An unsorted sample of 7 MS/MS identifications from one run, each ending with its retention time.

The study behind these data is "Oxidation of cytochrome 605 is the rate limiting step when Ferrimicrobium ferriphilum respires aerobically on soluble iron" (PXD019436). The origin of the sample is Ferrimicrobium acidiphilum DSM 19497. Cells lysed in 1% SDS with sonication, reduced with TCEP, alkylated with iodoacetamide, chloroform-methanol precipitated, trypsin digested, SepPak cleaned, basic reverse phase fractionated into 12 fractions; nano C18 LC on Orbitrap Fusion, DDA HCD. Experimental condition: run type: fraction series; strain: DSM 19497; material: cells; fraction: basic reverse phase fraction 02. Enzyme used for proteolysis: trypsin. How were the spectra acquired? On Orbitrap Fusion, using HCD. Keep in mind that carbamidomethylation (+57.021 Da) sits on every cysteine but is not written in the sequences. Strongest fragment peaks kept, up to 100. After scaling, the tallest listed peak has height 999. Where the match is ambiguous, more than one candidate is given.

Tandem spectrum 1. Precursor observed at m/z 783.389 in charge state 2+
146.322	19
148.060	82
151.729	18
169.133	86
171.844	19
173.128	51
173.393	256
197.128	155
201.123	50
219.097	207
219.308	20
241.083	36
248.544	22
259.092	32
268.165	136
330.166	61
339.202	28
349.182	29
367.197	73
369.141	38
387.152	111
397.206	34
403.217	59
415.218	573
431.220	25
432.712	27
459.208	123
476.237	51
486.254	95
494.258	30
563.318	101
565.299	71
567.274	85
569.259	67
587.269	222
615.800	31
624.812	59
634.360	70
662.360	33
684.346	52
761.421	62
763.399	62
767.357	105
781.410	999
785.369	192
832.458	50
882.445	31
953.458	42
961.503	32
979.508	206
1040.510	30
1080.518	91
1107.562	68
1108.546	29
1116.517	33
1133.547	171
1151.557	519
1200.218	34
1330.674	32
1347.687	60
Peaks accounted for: 148.060: y1, 169.133: int PV-CO, 173.128: a2, 197.128: int PV, 201.123: b2, 219.097: y2, 241.083: int EE-H2O, 259.092: int EE, 268.165: int APV, 330.166: b3, 339.202: int APVA, 367.197: int PPTA, 369.141: int EEQ-H2O, 387.152: int EEQ, 397.206: y4-H2O, 415.218: y4, 459.208: b4, 486.254: y5, 494.258: int PTPPT, 563.318: int PPTAPV, 565.299: int PTPPTA, 569.259: b5-H2O, 587.269: b5, 763.399: y8-H2O, 767.357: b7-H2O, 781.410: y8, 785.369: b7, 961.503: y10-H2O, 979.508: y10, 1080.518: b10, 1107.562: y11, 1133.547: b11-H2O, 1151.557: b11, 1347.687: b13
Proposed sequence: TVEEQPTPPTAPVAE
Conf.: almost certain, 99%
Could also be: -
RT (min): 29.2

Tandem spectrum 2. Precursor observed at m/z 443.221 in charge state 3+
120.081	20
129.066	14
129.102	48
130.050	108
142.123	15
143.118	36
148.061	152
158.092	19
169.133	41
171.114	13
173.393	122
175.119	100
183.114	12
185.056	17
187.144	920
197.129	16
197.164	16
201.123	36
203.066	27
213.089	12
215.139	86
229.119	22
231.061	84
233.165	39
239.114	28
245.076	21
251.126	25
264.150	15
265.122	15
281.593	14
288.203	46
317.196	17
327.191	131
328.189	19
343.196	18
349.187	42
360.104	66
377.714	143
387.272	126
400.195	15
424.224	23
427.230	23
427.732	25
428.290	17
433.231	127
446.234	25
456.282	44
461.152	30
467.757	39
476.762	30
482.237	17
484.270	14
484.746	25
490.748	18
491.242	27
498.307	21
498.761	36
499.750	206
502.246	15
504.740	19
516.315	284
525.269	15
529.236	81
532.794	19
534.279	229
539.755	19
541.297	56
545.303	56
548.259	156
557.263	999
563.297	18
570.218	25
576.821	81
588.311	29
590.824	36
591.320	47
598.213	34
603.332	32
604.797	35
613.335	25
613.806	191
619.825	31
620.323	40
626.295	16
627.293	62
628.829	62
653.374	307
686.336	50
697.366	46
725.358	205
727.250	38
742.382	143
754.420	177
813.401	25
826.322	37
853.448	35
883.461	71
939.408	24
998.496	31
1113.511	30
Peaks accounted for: 158.092: y1-NH3, 175.119: y1, 187.144: a2, 197.129: b2-H2O, 201.123: int LD-CO, 203.066: int DD-CO, 215.139: b2, 229.119: int LD, 231.061: int DD, 239.114: int TH, 245.076: int DE, 288.203: y2, 327.191: y5++, 360.104: int DDE, 377.714: y6++, 387.272: y3, 433.231: y7-H2O++, 461.152: int DDET, 490.748: y8-H2O++, 498.307: y4-H2O, 499.750: y8++, 516.315: y4, 548.259: y9-H2O++, 557.263: y9++, 604.797: y10-H2O++, 613.806: y10++, 653.374: y5, 754.420: y6, 883.461: y7, 998.496: y8, 1113.511: y9
Proposed sequence: TLDDETHEVLR
Conf.: almost certain, 99%
Could also be: -
RT (min): 27.4

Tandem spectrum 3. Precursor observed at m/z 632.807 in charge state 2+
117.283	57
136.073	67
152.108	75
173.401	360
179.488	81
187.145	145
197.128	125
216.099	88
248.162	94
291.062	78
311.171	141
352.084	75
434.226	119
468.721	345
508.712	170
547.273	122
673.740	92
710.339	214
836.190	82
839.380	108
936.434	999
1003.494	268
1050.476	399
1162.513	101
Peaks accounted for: 187.145: a2, 197.128: b2-H2O, 216.099: int TN, 248.162: y2, 311.171: b3-H2O, 434.226: y4, 468.721: y8++, 710.339: y6, 839.380: y7, 936.434: y8, 1050.476: y9
Proposed sequence: LTNPQ(deam)FEGQ(deam)TK
Conf.: almost certain, 99%
Could also be: -
RT (min): 26.3

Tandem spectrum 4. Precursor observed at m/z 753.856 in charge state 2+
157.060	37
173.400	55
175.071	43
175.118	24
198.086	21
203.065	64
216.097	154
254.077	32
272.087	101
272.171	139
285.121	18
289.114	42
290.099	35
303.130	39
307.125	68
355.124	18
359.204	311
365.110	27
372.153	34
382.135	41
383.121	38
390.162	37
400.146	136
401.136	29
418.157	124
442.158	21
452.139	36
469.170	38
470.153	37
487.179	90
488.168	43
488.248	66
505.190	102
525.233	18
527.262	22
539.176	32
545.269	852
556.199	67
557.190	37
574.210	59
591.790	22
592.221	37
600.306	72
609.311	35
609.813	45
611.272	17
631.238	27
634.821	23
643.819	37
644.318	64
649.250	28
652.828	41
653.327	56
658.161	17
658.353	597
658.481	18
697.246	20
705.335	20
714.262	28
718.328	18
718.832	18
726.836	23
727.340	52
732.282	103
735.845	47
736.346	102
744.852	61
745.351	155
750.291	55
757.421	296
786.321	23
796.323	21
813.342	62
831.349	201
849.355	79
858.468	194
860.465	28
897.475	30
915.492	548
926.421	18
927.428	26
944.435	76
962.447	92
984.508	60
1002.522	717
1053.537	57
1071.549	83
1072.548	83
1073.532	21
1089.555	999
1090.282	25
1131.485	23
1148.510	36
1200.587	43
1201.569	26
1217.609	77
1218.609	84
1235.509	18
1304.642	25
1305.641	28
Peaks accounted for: 175.071: a2, 175.118: y1, 198.086: int SQ-H2O, 203.065: b2, 216.097: int SQ, 272.087: b3-H2O, 272.171: y2, 285.121: int SSQ-H2O, 290.099: b3, 303.130: int SSQ, 359.204: y3, 390.162: a4, 400.146: b4-H2O, 401.136: b4-NH3, 418.157: b4, 487.179: b5-H2O, 488.168: b5-NH3, 488.248: y4, 505.190: b5, 527.262: y5-H2O, 545.269: y5, 574.210: b6-H2O, 592.221: b6, 600.306: y12-H2O++, 609.311: y12++, 609.813: y12++ isotope, 631.238: b7-H2O, 643.819: y13-H2O++, 644.318: y13-NH3++, 649.250: b7, 652.828: y13++, 653.327: y13++ isotope, 658.353: y6, 732.282: b8-H2O, 744.852: precursor-H2O++, 745.351: precursor-NH3++, 750.291: b8, 757.421: y7, 831.349: b9-H2O, 849.355: b9, 858.468: y8, 897.475: y9-H2O, 915.492: y9, 944.435: b10-H2O, 962.447: b10, 984.508: y10-H2O, 1002.522: y10, 1071.549: y11-H2O, 1072.548: y11-H2O isotope, 1089.555: y11, 1131.485: b12-NH3, 1148.510: b12, 1200.587: y12-NH3, 1217.609: y12, 1218.609: y12 isotope, 1304.642: y13, 1305.641: y13 isotope
Proposed sequence: N(deam)SSQSSGTVIGESPR
Conf.: almost certain, 99%
Could also be: -
RT (min): 24.4

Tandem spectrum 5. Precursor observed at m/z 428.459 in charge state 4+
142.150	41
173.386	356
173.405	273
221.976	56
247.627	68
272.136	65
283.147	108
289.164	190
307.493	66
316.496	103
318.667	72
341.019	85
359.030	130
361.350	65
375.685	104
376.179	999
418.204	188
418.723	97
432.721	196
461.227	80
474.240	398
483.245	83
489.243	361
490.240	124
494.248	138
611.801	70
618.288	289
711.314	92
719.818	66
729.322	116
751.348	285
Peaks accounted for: 247.627: b4++, 272.136: y2-NH3, 283.147: b5++, 289.164: y2, 318.667: b6++, 376.179: b7++, 418.204: y3, 432.721: b8++, 474.240: b9-H2O++, 483.245: b9++, 489.243: y4, 494.248: b4, 611.801: b11++, 618.288: y5, 729.322: y6-NH3, 751.348: b7
Proposed sequence: AREHAAN(deam)LTQQ(deam)AENR
Conf.: highly likely, 95%
Could also be: -
RT (min): 21.7

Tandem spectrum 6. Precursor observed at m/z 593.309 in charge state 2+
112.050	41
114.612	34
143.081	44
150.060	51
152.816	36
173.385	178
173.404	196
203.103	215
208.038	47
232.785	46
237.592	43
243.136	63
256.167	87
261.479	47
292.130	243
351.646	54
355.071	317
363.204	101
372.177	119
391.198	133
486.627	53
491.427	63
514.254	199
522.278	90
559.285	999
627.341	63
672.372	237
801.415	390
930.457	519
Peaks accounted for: 143.081: b2, 243.136: int IE, 256.167: b3, 372.177: int IEE, 514.254: b5, 522.278: y9++, 559.285: y5, 627.341: b6, 672.372: y6, 801.415: y7, 930.457: y8
Proposed sequence: AAIEEIPQ(deam)TGR
Conf.: highly likely, 90%
Could also be: -
RT (min): 28.1

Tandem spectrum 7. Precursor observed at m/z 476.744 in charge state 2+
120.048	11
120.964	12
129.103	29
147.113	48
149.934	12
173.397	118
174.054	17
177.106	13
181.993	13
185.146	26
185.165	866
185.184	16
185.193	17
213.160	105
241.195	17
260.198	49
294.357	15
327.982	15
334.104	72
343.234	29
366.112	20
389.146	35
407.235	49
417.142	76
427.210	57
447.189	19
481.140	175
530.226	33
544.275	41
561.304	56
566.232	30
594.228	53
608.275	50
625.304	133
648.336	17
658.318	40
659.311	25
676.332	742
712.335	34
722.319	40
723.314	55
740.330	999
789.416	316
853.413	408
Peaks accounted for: 129.103: y1-H2O, 147.113: y1, 185.165: a2, 213.160: b2, 260.198: y2, 334.104: int DW(diox), 343.234: y3-CH4SO, 366.112: int W(diox)M(ox), 407.235: y3, 427.210: y6++, 447.189: int IDW(diox), 481.140: int DW(diox)M(ox), 561.304: y4-CH4SO, 594.228: int IDW(diox)M(ox), 608.275: y4-NH3, 625.304: y4, 676.332: y5-CH4SO, 722.319: y5-H2O, 740.330: y5, 789.416: y6-CH4SO, 853.413: y6
Proposed sequence: VIDW(diox)M(ox)IK
Conf.: highly likely, 90%
Could also be: -
RT (min): 33.3